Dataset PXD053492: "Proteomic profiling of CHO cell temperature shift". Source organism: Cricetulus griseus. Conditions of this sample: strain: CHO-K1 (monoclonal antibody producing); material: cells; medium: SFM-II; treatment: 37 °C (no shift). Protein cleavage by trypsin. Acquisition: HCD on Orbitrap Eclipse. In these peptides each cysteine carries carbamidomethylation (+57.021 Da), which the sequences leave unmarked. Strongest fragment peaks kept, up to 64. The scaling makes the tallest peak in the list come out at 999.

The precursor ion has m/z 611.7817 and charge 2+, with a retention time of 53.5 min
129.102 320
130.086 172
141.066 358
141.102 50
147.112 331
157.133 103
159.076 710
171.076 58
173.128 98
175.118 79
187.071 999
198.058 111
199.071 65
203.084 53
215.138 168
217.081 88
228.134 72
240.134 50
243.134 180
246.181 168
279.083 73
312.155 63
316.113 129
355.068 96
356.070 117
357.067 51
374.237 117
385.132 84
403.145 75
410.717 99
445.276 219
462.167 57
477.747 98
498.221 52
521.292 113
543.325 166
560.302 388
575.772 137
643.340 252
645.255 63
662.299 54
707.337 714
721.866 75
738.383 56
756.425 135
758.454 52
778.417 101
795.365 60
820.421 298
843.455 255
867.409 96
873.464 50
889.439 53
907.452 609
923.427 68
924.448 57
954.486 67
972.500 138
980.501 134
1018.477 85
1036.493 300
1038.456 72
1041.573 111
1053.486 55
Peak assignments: y1 (147.112), y2 (246.181), y3 (374.237), y4 (445.276), y5 (560.302), y6 (707.337), y7 (820.421), y7^2 (410.717), y8 (907.452), y9 (1036.493), b2 (187.071), b3 (316.113), b4 (403.145), y1-18 (129.102), y1-17 (130.086), y6-64 (643.340), y7-64 (756.425), y8-64 (843.455), y8-18 (889.439), y9-64 (972.500), y9-18 (1018.477), b4-18 (385.132), b5-18 (498.221), b6-18 (645.255), a2 (159.076), internal ES-18 (199.071), internal ES (217.081), internal QV (228.134), internal M[Oxidation]DAQ (462.167)
Suggested sequence: GEESLM[Oxidation]DAQVK [confident, 99%]
Mods: oxidation on M6; Elemental formula: C49H83N13O21S; Calculated monoisotopic mass: 1221.5547 Da; Precursor error: -4.8 ppm; Cleavages seen: 9 of 10; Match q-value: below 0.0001; Measured neutral mass: 1221.549 Da; Residues whose order the peaks leave open: G1-E2